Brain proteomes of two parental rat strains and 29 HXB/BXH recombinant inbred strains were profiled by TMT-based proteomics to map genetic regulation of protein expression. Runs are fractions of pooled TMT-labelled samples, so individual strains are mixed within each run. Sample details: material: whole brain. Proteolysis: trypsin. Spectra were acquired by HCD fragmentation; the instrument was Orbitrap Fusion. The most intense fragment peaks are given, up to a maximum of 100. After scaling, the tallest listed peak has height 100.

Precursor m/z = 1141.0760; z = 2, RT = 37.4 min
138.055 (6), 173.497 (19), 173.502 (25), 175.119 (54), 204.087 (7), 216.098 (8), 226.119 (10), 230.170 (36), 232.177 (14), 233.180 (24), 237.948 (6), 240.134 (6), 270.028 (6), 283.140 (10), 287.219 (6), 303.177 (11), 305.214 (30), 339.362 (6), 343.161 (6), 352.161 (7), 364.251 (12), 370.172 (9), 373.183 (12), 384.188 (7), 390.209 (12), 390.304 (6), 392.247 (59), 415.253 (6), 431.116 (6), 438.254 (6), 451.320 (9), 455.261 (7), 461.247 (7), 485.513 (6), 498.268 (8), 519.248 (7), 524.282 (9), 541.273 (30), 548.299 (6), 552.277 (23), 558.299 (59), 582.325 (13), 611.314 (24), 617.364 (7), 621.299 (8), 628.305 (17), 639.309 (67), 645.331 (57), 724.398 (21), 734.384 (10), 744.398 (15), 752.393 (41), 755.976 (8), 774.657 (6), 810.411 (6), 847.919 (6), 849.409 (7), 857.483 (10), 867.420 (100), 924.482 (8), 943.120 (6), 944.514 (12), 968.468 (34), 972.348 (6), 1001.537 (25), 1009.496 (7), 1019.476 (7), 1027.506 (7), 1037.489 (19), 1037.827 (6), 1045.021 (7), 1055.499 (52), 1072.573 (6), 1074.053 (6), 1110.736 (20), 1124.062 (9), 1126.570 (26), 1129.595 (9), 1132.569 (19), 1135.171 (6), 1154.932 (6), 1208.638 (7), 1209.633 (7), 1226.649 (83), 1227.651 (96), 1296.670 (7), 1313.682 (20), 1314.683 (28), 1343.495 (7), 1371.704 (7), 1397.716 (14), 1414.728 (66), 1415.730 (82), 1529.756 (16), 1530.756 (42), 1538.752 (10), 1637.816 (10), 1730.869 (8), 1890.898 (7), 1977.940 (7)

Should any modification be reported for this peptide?
Yes, the peptide carries a TMTpro tag on the N-terminus and carbamidomethylation on C2.

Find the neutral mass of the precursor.
The m/z less the proton mass (1.00728), all multiplied by 2, is 2280.137 Da.

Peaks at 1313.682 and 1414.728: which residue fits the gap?
The gap comes to 101.046. The residue that fits is threonine (T), residue mass 101.048.

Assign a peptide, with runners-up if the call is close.
(tmtpro)-SC(cam)SIDTSPGAGSLVSPASQR
Assignment confidence: 99%

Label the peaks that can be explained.
  175.119 y1
  216.098 internal-SQ
  226.119 internal-PGA
  283.140 internal-PGAG
  303.177 y2
  305.214 cleaved tag
  343.161 internal-TSPG
  364.251 a1
  370.172 internal-PGAGS
  373.183 y3-NH3
  384.188 internal-PASQ
  390.209 y3
  392.247 b1
  461.247 y4
  524.282 a2
  541.273 y5-NH3
  552.277 b2
  558.299 y5
  611.314 a3
  621.299 b3-H2O
  628.305 y6-NH3
  639.309 b3
  645.331 y6
  724.398 a4
  734.384 b4-H2O
  744.398 y7
  752.393 b4
  849.409 b5-H2O
  857.483 y8
  867.420 b5
  944.514 y9
  968.468 b6
  1001.537 y10
  1027.506 a7
  1037.489 b7-H2O
  1055.499 b7
  1072.573 y11
  1129.595 y12
  1132.569 precursor-NH3++
  1208.638 y13-H2O
  1209.633 y13-H2O M+1
  1226.649 y13
  1227.651 y13 M+1
  1313.682 y14
  1314.683 y14 M+1
  1414.728 y15
  1415.730 y15 M+1
  1529.756 y16

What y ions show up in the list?
y1, y2, y3, y4, y5, y6, y7, y8, y9, y10, y11, y12, y13, y14, y15 and y16.

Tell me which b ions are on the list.
b1, b2, b3, b4, b5, b6 and b7.

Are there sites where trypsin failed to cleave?
Zero.